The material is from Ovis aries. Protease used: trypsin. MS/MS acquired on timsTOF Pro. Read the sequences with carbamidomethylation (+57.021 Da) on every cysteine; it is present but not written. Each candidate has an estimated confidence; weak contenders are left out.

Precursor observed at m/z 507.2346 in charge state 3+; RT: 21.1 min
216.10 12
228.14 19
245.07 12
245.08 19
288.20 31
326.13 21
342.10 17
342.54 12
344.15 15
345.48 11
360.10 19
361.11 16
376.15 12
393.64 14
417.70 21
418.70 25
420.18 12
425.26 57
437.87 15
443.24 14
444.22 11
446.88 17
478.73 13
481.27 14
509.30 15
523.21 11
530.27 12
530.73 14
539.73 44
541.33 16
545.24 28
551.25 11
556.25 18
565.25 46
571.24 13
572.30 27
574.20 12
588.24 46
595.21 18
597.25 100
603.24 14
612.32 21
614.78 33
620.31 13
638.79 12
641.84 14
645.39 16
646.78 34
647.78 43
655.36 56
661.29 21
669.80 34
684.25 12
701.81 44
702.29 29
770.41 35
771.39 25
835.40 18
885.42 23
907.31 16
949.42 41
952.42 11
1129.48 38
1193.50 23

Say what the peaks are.
- y2, 288.20
- y3, 425.26
- y4, 572.30
- y6^2+, 417.70
- y7, 949.42
- y8^2+, 539.73
- y9, 1193.50
- y9^2+, 597.25
- y10^2+, 646.78
- b2, 228.14
- y5-CH4SO, 655.36
- y8-H2O^2+, 530.73
- y9-CH4SO^2+, 565.25
- y9-H2O^2+, 588.24
- y10-CH4SO^2+, 614.78
- y11-H2O^2+, 701.81
- y11-NH3^2+, 702.29
- internal VDE-H2O, 326.13
- internal VDE, 344.15

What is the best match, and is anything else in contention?
  VQVDEDDFM[Oxidation]HIR (high, 99%)

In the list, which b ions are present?
b2.

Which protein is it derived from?
Cystatin domain-containing protein (JEQ12_001867, A0A836D7V5), residues 60 to 71.